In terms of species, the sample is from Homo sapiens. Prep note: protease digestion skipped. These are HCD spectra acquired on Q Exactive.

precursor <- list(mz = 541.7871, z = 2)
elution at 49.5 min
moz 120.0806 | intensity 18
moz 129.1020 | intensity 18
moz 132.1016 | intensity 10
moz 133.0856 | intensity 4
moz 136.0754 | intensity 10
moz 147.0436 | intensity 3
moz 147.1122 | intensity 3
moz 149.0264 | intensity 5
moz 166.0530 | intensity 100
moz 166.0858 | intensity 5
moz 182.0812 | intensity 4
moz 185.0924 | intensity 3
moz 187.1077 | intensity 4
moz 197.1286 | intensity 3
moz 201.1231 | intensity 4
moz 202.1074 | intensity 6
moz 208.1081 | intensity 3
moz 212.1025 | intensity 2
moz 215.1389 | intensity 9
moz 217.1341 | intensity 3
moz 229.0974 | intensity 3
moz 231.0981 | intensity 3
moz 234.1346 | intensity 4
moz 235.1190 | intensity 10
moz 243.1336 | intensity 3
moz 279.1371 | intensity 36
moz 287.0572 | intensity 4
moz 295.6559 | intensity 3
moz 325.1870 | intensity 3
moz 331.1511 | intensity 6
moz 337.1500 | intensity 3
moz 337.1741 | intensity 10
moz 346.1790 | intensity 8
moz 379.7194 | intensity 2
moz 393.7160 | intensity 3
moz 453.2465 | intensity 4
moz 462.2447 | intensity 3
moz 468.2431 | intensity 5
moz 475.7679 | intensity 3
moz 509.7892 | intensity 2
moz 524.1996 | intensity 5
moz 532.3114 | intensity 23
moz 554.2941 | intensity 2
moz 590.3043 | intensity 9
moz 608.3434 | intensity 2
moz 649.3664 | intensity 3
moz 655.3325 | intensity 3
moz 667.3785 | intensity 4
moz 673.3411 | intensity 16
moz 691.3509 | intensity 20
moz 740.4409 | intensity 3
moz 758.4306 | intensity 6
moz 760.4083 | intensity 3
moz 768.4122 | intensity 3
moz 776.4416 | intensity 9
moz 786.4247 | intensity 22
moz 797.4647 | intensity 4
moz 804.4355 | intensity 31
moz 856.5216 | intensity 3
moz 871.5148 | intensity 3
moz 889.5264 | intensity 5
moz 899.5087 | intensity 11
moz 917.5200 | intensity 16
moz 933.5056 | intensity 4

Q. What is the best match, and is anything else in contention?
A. HPNLQTLIM[Oxidation] 99%

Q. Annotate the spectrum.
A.
166.0530	y1+ +M[Oxidation]
279.1371	y2+ +I
235.1190	b2+ +HP
462.2447	b4+ +NL
590.3043	b5+ +Q
295.6559	b5++
691.3509	b6+ +T
346.1790	b6++
804.4355	b7+ +L
917.5200	b8+ +I
215.1389	y2-CH4SO+
331.1511	b3-H2O+
673.3411	b6-H2O+
337.1741	b6-H2O++
786.4247	b7-H2O+
393.7160	b7-H2O++
899.5087	b8-H2O+
776.4416	a7+
889.5264	a8+
509.7892	prec-CH4SO++
212.1025	int PN
325.1870	int PNL
453.2465	int PNLQ
554.2941	int PNLQT
667.3785	int PNLQTL